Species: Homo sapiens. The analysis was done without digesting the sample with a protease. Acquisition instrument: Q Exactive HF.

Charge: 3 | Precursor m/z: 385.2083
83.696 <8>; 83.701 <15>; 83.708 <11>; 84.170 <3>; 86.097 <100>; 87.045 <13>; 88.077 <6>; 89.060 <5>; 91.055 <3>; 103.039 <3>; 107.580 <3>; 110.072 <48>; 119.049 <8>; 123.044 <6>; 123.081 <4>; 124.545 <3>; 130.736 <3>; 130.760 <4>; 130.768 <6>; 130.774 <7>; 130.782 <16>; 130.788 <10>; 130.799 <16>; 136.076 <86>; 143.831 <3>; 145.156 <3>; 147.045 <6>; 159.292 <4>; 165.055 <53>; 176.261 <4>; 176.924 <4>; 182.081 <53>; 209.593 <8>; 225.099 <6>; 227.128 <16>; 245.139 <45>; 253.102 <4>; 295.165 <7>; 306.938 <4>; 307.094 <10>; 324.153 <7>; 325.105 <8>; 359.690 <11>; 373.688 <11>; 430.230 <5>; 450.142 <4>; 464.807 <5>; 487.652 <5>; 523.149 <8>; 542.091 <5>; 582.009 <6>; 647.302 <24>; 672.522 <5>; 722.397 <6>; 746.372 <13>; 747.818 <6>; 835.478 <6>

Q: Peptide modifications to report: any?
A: No modification to report.

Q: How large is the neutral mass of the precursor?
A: 1152.603 Da [(m/z − 1.00728) × 3].

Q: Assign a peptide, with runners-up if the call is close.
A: HSERHVLLY [high, 99%]

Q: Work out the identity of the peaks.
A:
86.097  imm. L/I
110.072  imm. H
136.076  imm. Y
182.081  y(1)
225.099  b(2)
295.165  y(2)
324.153  b(5)^2
373.688  b(6)^2
430.230  b(7)^2
647.302  b(5)
746.372  b(6)